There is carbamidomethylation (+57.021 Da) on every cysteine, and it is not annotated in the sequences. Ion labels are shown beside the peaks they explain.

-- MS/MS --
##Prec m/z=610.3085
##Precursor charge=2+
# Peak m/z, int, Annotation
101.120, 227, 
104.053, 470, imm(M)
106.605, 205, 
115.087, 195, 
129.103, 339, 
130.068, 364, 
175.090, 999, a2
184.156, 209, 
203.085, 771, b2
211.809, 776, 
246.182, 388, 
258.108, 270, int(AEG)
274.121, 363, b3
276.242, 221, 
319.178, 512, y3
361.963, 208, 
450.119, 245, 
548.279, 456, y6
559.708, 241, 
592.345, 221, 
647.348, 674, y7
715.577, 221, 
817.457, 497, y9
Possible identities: {"MAAEGLVTGASGR": 0.99}
Calculated mass: 1218.6027 Da; Precursor mass error: -0.2 ppm; Intensity explained: 55%; Source protein: Selenide, water dikinase (selD, Q0K4H9); Residues: 267-279; Protein's organism: Cupriavidus necator; Observed mass: 1218.602 Da

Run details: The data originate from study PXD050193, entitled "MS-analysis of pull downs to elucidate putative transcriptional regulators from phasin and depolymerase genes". The origin of the sample is Cupriavidus necator H16. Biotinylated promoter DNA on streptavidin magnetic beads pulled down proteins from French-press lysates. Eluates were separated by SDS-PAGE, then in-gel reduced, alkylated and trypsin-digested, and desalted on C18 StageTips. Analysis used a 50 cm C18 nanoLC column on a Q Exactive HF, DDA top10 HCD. The sample: strain: Re2058/pCB113 (derived from H16); material: promoter pull-down eluate from crude protein extract; medium: mineral salts medium with canola oil and urea; treatment: promoter DNA pull-down. The peptides come from proteins digested with trypsin. MS used: Q Exactive HF. These are deconvoluted peaks, so an ion of higher charge, the precursor included, can appear at its 1+ m/z.